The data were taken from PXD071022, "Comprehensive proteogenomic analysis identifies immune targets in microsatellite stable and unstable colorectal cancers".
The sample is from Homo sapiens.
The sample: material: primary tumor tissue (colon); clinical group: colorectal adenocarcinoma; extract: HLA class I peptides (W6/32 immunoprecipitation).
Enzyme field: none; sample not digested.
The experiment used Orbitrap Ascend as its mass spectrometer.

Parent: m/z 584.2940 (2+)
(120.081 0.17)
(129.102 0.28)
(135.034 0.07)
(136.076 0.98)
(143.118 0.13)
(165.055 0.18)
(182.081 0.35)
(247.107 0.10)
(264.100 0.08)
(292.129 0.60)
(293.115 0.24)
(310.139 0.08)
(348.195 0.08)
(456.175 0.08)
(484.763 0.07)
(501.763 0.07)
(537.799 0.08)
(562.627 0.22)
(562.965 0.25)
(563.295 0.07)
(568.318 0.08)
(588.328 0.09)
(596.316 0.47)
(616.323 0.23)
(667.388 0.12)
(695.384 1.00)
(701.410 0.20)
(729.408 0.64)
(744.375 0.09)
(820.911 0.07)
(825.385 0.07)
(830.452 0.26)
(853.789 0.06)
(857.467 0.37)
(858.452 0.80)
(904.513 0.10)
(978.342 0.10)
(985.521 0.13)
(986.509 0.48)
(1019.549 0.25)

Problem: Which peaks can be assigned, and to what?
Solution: b(6) at 695.384, imm Y at 136.076, b(7) at 858.452, y(2)-H2O at 292.129, b(8) at 986.509, b(5) at 596.316, y(1) at 182.081, a(7) at 830.452, y(2)-NH3 at 293.115, a(6) at 667.388, y(2) at 310.139, a(5) at 568.318, y(3)-NH3 at 456.175, b(6)^2 at 348.195

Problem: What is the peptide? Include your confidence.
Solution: NRPVEVYQY 98%

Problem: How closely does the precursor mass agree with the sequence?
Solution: Against the calculated m/z of 584.2933, the error is +1.2 ppm.

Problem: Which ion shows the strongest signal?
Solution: At m/z 695.384: b(6), corresponding to the first 6 residues (NRPVEV), charge 1+.

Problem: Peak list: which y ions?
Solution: y1 and y2.

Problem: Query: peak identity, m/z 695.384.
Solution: Identity of m/z 695.384: b(6) - the first 6 residues (NRPVEV), charge 1+.